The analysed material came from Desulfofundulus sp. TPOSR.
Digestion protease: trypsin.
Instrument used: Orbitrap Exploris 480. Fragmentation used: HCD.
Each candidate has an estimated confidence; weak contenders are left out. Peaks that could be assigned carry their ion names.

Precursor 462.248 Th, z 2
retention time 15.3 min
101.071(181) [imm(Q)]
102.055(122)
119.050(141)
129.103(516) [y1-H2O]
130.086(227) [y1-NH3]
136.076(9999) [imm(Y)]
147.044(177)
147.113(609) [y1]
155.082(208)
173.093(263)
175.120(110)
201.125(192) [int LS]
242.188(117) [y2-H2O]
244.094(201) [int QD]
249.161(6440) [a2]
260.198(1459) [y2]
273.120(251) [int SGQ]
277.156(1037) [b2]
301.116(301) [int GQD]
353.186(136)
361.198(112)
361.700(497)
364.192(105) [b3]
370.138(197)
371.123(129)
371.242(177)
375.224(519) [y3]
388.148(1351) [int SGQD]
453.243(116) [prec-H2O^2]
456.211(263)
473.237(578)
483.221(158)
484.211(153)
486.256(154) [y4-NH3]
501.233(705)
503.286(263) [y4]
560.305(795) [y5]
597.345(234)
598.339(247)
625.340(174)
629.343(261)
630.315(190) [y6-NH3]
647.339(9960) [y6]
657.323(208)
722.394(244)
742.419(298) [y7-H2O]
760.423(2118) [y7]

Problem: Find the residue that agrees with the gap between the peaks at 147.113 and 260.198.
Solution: Gap 113.085: leucine or isoleucine (L/I), residue mass 113.084.

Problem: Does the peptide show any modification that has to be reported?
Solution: None.

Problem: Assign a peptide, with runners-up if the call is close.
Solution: YLSGQDLK [99%]

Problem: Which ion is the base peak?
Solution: The peak at m/z 136.076 is the ion imm(Y), which here means the immonium ion of tyrosine.